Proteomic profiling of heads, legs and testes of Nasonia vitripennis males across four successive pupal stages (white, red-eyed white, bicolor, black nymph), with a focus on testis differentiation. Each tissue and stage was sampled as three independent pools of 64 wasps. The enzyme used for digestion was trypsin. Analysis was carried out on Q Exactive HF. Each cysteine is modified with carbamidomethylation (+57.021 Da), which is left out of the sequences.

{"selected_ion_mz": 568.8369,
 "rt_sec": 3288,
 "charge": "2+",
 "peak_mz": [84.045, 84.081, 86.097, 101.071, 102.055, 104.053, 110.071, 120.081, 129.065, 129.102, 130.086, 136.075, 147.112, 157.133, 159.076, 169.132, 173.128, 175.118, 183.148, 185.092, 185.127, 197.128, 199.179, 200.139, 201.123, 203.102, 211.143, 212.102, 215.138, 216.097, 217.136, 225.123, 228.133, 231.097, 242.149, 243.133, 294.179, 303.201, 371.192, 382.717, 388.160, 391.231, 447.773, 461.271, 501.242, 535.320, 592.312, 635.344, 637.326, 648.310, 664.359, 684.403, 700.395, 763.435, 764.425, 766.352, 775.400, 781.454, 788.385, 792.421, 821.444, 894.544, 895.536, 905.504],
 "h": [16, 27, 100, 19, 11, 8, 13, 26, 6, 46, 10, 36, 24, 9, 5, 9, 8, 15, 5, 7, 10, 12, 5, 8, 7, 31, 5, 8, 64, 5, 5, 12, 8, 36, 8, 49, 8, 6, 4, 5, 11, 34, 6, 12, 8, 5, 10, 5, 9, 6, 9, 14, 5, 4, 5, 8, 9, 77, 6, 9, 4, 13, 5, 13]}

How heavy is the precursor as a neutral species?
From (m/z − 1.00728) × 2 we get 1135.659 Da.

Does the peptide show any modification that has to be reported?
No.

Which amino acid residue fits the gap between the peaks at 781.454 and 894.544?
The gap amounts to 113.090; the matching residue is leucine or isoleucine (L/I) at residue mass 113.084.

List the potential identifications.
EILPNGPIGVK, confident, 99%

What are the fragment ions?
immonium E-H2O at 84.045 | immonium K-NH3 at 84.081 | immonium L/I at 86.097 | a1 at 102.055 | y1-H2O at 129.102 | y1-NH3 at 130.086 | y1 at 147.112 | int. LP-CO at 183.148 | int. LP at 211.143 | int. PN at 212.102 | a2 at 215.138 | b2-H2O at 225.123 | b2 at 243.133 | y3 at 303.201 | y8-NH3^2+ at 382.717 | y8^2+ at 391.231 | y9^2+ at 447.773 | y7 at 684.403 | y8-NH3 at 764.425 | y8 at 781.454 | y9 at 894.544